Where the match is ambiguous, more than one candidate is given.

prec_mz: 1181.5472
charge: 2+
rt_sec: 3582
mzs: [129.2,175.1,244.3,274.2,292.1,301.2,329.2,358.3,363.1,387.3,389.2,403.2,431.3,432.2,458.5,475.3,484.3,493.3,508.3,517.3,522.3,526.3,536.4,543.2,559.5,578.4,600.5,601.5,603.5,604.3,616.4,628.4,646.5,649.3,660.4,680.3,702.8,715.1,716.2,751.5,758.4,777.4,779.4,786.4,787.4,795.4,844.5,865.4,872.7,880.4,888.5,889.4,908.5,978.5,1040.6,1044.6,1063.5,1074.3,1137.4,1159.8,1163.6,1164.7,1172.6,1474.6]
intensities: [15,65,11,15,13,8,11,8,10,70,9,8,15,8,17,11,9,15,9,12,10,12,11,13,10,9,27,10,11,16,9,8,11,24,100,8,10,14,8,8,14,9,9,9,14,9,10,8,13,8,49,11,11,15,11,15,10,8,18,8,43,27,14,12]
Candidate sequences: {"RVFNELIGDDEADTPQEEER": 0.99}
Modifications: none
Chemical formula: C98H152N28O40
Error: +3.3 ppm
Intensity explained: 24%
Cleavages seen: 7 of 19
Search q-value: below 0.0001
Matched peaks: 129.2 [a1] | 175.1 [y1] | 403.2 [b3] | 517.3 [b4] | 628.4 [b5-H2O] | 680.3 [b12^2] | 787.4 [y6] | 844.5 [a7] | 888.5 [y7] | 889.4 [y7 isotope] | 1044.6 [b9] | 1172.6 [precursor-H2O^2] | 1474.6 [b13]

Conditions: Sample: Salmonella phage SPN3US. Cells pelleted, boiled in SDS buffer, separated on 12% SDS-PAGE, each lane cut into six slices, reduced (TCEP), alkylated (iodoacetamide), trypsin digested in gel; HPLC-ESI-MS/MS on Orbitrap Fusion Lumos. Sample details: material: cells; medium: M9CA medium with glucose. Proteolysis: trypsin. Which instrument? Orbitrap Fusion Lumos. Fragment m/z values are accurate only to about 0.5.